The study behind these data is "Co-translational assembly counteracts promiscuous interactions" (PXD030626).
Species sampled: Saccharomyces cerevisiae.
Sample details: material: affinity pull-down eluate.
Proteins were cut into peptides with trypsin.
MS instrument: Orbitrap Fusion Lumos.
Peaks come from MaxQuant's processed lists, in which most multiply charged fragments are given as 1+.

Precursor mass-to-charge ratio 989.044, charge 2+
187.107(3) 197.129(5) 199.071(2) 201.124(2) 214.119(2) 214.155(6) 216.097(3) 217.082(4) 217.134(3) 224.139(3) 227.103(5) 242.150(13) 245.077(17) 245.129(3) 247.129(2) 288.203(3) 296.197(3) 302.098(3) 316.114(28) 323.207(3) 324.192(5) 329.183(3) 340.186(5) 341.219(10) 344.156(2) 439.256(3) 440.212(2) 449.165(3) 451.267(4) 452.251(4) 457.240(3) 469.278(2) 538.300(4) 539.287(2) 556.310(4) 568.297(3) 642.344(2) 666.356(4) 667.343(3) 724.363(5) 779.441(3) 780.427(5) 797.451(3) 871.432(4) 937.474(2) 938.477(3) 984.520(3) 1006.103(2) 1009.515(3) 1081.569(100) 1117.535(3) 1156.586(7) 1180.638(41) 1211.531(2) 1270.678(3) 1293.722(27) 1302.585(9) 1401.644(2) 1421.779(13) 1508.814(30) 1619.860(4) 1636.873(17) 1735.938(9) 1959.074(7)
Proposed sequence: QLVQSQIVPIFGYSELR - secure, 99%
Modifications: none
Chemical formula: C91H145N23O26
Calculated monoisotopic mass: 1976.0731 Da
Explained intensity: 72%
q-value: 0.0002
Protein's organism: Saccharomyces cerevisiae
Measured neutral mass: 1976.073 Da
Peak assignments: y9 (1081.569) | y10 (1180.638) | y13 (1508.814) | y11 (1293.722) | y14 (1636.873) | y12 (1421.779) | b2 (242.150) | b3 (341.219) | y15 (1735.938) | a2 (214.155) | VP internal (197.129) | b3-NH3 (324.192) | y6 (724.363) | b7-NH3 (780.427) | y7 (871.432) | b4-H2O (451.267) | b5-H2O (538.300) | SE internal (217.082) | b5 (556.310) | b6-H2O (666.356) | b4-NH3 (452.251) | SQI internal (329.183) | QSQI internal (457.240) | b7 (797.451) | QS internal (216.097) | b2-H2O (224.139) | y2 (288.203) | y5 (667.343) | b7-H2O (779.441) | y8 (984.520) | b3-H2O (323.207) | b4 (469.278) | b5-NH3 (539.287) | QSQ internal (344.156) | SE-H2O internal (199.071)